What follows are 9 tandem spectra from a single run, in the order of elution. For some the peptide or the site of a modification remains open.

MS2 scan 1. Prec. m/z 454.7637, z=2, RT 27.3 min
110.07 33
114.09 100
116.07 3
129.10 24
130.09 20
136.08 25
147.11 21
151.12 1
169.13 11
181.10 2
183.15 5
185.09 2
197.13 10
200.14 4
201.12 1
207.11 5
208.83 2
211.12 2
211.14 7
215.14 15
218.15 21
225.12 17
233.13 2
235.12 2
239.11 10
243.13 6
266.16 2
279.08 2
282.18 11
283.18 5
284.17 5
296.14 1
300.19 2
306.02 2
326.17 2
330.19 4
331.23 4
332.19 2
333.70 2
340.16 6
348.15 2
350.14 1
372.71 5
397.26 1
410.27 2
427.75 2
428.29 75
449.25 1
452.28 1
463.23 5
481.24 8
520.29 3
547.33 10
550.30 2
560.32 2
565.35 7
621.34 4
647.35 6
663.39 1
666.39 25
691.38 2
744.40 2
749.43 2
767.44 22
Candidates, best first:
  (+42.01)-VTTHPLAK, 0.90
Precursor error: +0.1 ppm
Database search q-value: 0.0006
Observed mass: 907.513 Da
Matched peaks:
110.07 → Imm-H
114.09 → a1
129.10 → y1-H2O
130.09 → y1-NH3
147.11 → y1
183.15 → int(PL-CO)
200.14 → y2-H2O
201.12 → y2-NH3
211.12 → int(TH-CO)
211.14 → int(PL)
215.14 → a2
218.15 → y2
225.12 → b2-H2O
235.12 → int(HP)
239.11 → int(TH)
243.13 → b2
282.18 → int(PLA)
283.18 → y5++
326.17 → b3-H2O
331.23 → y3
333.70 → y6++
340.16 → int(TTH)
372.71 → b7-H2O++
410.27 → y4-H2O
428.29 → y4
449.25 → int(THPL)
463.23 → b4-H2O
481.24 → b4
565.35 → y5
666.39 → y6
691.38 → b6
744.40 → b7-H2O
749.43 → y7-H2O
767.44 → y7

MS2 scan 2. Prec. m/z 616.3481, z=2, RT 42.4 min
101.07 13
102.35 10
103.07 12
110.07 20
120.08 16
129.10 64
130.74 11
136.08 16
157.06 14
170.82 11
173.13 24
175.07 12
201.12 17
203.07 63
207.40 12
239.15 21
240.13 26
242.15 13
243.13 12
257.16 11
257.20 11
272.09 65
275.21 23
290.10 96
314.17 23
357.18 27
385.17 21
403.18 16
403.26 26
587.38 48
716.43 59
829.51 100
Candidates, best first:
  SDSILEAIQKK, 0.99
Precursor error: -0.3 ppm
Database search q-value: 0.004
Observed mass: 1230.682 Da
Specificity: one end was not made by the enzyme
Matched peaks:
101.07 → Imm-Q
129.10 → y1-H2O
173.13 → int(SI-CO)
175.07 → a2
201.12 → int(SI)
203.07 → b2
243.13 → int(LE)
257.16 → int(QK)
257.20 → y2-H2O
272.09 → b3-H2O
275.21 → y2
290.10 → b3
314.17 → int(LEA)
385.17 → b4-H2O
403.18 → b4
403.26 → y3
587.38 → y5
716.43 → y6
829.51 → y7

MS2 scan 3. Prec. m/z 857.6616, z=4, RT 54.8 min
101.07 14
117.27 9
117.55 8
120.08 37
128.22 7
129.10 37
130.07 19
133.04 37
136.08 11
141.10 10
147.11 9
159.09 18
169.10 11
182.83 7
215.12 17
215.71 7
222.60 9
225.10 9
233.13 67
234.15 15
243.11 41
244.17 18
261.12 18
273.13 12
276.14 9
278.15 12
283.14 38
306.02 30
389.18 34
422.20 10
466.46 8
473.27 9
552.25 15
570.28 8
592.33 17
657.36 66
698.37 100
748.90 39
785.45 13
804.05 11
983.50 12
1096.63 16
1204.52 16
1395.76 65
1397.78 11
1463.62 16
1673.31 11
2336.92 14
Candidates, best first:
  (+42.01)-AFQYVETHGEVC(+57.02)PANWTPDSPTIKPSPAASK, 0.60
Observed mass: 3426.617 Da
Matched peaks:
101.07 → Imm-Q
120.08 → Imm-F
129.10 → y1-H2O
133.04 → Imm-C(cam)
136.08 → Imm-Y
141.10 → int(PA-CO)
147.11 → y1
159.09 → Imm-W
169.10 → int(PA)
233.13 → a2
234.15 → y2
243.11 → b2-H2O
261.12 → b2
276.14 → int(FQ)
283.14 → int(PAN)
389.18 → b3
473.27 → y5
552.25 → b4
592.33 → y12++
657.36 → y7
698.37 → y14++
748.90 → y15++
785.45 → y8
804.05 → y23+++
1096.63 → y11
1204.52 → b10
1395.76 → y14
1463.62 → b12

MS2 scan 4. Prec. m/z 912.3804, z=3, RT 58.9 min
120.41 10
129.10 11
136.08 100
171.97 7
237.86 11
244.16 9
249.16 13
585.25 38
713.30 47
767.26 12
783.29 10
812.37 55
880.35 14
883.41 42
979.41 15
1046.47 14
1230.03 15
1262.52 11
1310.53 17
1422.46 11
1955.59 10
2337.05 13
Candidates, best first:
  (+42.01)-GNDDHWIVDTDYDTYAVQYSC(+57.02)R, 0.25
Observed mass: 2734.119 Da
Matched peaks:
136.08 → Imm-Y
585.25 → y4
713.30 → y5
767.26 → b6
812.37 → y6
880.35 → b7
883.41 → y7
1046.47 → y8
1262.52 → y10
1310.53 → b11

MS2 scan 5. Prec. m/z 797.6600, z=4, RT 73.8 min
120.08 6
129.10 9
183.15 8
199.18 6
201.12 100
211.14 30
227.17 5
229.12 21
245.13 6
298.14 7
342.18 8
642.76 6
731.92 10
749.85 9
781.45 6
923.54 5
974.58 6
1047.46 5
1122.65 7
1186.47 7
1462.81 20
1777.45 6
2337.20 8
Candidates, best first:
  DISILQC(+57.02)HGDC(+57.02)DPLVPLMFGSLTVEKLK picked at isotope +2, 0.60
Observed mass: 3186.611 Da (M+2 peak)
Matched peaks:
120.08 → Imm-F
129.10 → y1-H2O
183.15 → int(PL-CO)
199.18 → int(IL-CO)
201.12 → a2
211.14 → int(PL)
227.17 → int(IL)
229.12 → b2
245.13 → int(LM)
298.14 → b3-H2O
342.18 → int(PLM)
731.92 → y13++
781.45 → y14++
974.58 → y9
1462.81 → y13

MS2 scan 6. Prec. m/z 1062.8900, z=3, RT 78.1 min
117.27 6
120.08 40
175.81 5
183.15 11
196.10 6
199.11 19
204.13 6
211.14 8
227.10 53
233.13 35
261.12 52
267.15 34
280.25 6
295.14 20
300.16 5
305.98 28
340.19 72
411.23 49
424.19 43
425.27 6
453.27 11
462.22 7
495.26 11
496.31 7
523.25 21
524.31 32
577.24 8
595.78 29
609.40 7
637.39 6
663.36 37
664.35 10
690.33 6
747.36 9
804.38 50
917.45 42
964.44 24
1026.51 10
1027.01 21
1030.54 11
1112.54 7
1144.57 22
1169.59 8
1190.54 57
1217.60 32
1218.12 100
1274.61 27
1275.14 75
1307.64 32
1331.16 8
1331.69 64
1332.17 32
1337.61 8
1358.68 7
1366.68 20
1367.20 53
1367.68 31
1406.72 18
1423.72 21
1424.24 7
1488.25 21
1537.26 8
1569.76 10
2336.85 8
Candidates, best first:
  IPELAIN(+0.98)PLGDRIINAFFPEGEDQVNFR picked at isotope +1, 0.55
  IPELAINPLGDRIIN(+0.98)AFFPEGEDQVNFR picked at isotope +1, 0.30
Observed mass: 3185.648 Da (M+1 peak)
Matched peaks for the leading candidate:
120.08 → Imm-F
183.15 → a2
199.11 → int(PE-CO)
211.14 → b2
227.10 → int(PE)
267.15 → int(FF-CO)
295.14 → int(FF)
300.16 → int(AIN(+0.98))
340.19 → b3
411.23 → int(PELA)
425.27 → a4
453.27 → b4
496.31 → a5
524.31 → b5
595.78 → y10++
609.40 → a6
637.39 → b6
663.36 → y5
964.44 → y8
1026.51 → y17++
1027.01 → y17++ isotope
1112.54 → y19++
1190.54 → y10
1217.60 → y21++
1275.14 → y22++
1331.69 → y23++
1337.61 → y11
1358.68 → y24-NH3++
1366.68 → b25-H2O++
1367.20 → y24++
1423.72 → y25++
1488.25 → y26++

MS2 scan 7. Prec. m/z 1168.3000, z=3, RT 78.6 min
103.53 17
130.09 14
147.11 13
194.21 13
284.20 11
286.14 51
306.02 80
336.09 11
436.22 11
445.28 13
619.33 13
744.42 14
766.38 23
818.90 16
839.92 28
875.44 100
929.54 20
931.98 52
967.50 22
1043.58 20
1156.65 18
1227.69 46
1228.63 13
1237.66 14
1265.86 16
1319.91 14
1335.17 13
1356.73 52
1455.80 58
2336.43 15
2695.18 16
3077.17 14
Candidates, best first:
  DGLILTSRGPGTSFEFALAIVEALNGKEVAAQVK picked at isotope +1, 0.90
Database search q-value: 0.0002
Observed mass: 3501.878 Da (M+1 peak)
Matched peaks:
130.09 → y1-NH3
147.11 → y1
286.14 → b3
445.28 → y4
619.33 → b13-H2O++
744.42 → y7
766.38 → b15++
839.92 → b16++
875.44 → b17++
929.54 → y9
931.98 → b18++
967.50 → b19++
1043.58 → y10
1156.65 → y11
1227.69 → y12
1237.66 → b13-H2O
1356.73 → y13
1455.80 → y14

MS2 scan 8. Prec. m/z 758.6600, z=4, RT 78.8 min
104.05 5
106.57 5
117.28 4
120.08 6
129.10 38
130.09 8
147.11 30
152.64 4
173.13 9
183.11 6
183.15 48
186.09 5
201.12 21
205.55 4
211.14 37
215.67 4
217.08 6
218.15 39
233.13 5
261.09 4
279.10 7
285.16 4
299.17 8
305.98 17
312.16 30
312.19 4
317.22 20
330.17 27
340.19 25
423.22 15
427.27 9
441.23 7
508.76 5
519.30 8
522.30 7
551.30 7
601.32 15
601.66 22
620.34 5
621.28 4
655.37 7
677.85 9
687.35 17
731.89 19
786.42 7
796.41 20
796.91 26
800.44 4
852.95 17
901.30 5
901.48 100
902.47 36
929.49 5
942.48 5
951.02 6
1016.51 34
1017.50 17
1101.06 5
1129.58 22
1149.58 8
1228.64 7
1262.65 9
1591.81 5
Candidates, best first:
  LSEIMEKGQLVPLETVLDMLRDAMVAK picked at isotope +2, 0.99
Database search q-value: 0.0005
Observed mass: 3030.611 Da (M+2 peak)
Matched peaks:
104.05 → Imm-M
129.10 → y1-H2O
130.09 → y1-NH3
147.11 → y1
173.13 → a2
183.11 → b2-H2O
183.15 → int(PL-CO)
186.09 → int(GQ)
201.12 → b2
211.14 → int(PL)
217.08 → int(SE)
218.15 → y2
261.09 → int(ME)
299.17 → int(GQL)
312.16 → b3-H2O
317.22 → y3
330.17 → b3
340.19 → int(PLE)
427.27 → int(KGQL)
441.23 → int(PLET)
508.76 → b9++
519.30 → y5
601.32 → y16+++
601.66 → y16+++ isotope
731.89 → y13++
796.41 → y14++
796.91 → y14++ isotope
852.95 → y15++
901.48 → y16++
951.02 → y17++
1016.51 → b9
1129.58 → b10
1149.58 → y10
1228.64 → b11
1262.65 → y11
1591.81 → y14

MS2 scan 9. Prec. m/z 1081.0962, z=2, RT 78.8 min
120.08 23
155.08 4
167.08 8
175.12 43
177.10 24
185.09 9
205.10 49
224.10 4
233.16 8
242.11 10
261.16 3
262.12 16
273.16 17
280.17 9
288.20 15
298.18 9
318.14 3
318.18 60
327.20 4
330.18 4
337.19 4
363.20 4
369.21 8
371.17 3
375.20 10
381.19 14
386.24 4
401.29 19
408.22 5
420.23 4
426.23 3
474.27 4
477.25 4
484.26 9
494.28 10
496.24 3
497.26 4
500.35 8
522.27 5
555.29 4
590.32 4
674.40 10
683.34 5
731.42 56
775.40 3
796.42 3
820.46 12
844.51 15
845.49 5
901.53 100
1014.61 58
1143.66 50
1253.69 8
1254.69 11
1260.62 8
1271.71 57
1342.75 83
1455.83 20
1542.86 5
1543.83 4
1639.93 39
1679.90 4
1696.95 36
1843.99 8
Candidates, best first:
  GFLFGPSLAQELGLGC(+71.04)VLIR, 0.90
Precursor error: +0.6 ppm
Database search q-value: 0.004
Observed mass: 2160.178 Da
Matched peaks:
120.08 → Imm-F
155.08 → int(GP)
167.08 → int(PS-H2O)
175.12 → y1
177.10 → a2
185.09 → int(PS)
205.10 → b2
224.10 → int(GPS-H2O)
233.16 → int(FL-CO)
242.11 → int(GPS)
261.16 → int(FL)
280.17 → int(PSL-H2O)
288.20 → y2
298.18 → int(PSL)
318.18 → b3
369.21 → int(PSLA)
401.29 → y3
494.28 → a5
500.35 → y4
522.27 → b5
674.40 → y5
731.42 → y6
820.46 → y15++
844.51 → y7
901.53 → y8
1014.61 → y9
1143.66 → y10
1253.69 → y11-H2O
1254.69 → y11-NH3
1271.71 → y11
1342.75 → y12
1455.83 → y13
1542.86 → y14
1639.93 → y15
1679.90 → y16-NH3
1696.95 → y16
1843.99 → y17

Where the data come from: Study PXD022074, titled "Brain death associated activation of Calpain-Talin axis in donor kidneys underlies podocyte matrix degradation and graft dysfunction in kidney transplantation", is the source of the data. Source organism: Homo sapiens. Sample details: run type: fraction series; material: kidney cortex biopsy, pooled; fraction: gel slice 20. Digest: trypsin. Data acquired on Q Exactive HF.